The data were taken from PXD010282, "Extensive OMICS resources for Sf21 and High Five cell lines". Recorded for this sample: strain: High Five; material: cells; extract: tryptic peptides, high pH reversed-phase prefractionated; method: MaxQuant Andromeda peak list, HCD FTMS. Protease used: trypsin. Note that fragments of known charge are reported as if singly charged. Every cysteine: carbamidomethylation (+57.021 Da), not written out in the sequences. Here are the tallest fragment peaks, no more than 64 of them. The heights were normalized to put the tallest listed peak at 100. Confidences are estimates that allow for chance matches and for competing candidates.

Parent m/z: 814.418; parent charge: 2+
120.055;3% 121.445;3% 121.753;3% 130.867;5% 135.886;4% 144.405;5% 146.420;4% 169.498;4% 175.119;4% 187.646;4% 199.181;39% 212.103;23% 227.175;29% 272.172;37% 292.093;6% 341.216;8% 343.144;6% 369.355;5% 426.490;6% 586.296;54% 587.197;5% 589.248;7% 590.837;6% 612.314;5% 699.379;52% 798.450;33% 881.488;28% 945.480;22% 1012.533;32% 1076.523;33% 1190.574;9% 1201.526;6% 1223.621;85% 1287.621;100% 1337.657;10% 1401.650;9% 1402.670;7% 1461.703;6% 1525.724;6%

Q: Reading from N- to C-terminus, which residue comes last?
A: Arginine (R).

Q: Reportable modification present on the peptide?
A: Yes. Present: oxidation on M7.

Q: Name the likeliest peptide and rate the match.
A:
- LINPNMM[Oxidation]VLGQEPR	very high, 98%

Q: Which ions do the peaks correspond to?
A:
- 175.12: y1
- 199.18: a2
- 212.10: NP internal
- 227.18: b2
- 272.17: y2
- 341.22: b3
- 343.14: PNM internal
- 586.30: y5
- 589.25: PNMM[Oxidation]V internal
- 699.38: y6
- 798.45: y7
- 881.49: y8-CH4SO
- 945.48: y8
- 1076.52: y9
- 1190.57: y10
- 1223.62: y11-CH4SO
- 1287.62: y11
- 1337.66: y12-CH4SO

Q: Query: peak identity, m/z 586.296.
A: m/z 586.296 corresponds to y5, i.e. the last 5 residues (GQEPR), charge 1+.

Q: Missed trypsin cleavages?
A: The peptide contains none.

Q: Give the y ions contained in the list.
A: y1, y2, y5, y6, y7, y8, y9, y10 and y11.